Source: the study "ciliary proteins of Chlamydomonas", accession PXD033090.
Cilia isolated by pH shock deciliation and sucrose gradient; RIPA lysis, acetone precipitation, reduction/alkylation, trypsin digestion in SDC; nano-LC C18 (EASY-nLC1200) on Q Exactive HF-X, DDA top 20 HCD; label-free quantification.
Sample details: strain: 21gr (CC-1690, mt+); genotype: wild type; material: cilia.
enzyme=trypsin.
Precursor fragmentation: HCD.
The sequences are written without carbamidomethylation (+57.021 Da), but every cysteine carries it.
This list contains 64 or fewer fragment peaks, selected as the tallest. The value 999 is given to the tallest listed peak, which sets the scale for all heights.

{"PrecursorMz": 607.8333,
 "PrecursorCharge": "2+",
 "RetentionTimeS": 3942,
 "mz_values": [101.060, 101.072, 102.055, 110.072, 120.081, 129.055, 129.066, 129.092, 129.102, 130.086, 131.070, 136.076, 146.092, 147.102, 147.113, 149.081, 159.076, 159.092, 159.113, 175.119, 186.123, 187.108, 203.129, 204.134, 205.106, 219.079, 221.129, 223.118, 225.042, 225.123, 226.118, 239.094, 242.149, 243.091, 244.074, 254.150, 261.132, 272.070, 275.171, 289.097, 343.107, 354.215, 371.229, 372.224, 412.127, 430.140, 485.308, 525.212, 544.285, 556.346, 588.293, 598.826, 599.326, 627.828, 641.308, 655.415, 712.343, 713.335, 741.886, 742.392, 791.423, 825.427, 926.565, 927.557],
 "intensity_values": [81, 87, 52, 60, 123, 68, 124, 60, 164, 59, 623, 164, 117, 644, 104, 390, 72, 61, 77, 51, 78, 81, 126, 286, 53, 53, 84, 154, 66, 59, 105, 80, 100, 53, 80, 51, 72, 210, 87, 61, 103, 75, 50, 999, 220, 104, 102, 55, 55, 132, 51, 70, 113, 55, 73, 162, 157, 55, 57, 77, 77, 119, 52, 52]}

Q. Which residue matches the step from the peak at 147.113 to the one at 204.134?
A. The gap amounts to 57.021; the matching residue is glycine (G) at residue mass 57.021.

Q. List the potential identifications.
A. {"QCASLVALPAGK": "99%"}

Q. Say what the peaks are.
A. {"y1": 147.113, "y2": 204.134, "y3": 275.171, "y4": 372.224, "y5": 485.308, "y6": 556.346, "y7": 655.415, "y10": 926.565, "b2": 289.097, "y1-H2O": 129.102, "y1-NH3": 130.086, "y2-H2O": 186.123, "y2-NH3": 187.108, "y4-H2O": 354.215, "b2-NH3": 272.070, "b3-NH3": 343.107, "b4-NH3": 430.140, "b6-H2O": 641.308, "b7-H2O": 712.343, "b7-NH3": 713.335, "b8-H2O": 825.427, "a1": 101.072, "precursor-H2O++": 598.826, "internal PAG": 226.118, "internal ASLV": 371.229}

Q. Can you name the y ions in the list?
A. y1, y2, y3, y4, y5, y6, y7 and y10.

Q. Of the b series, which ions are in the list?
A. b2.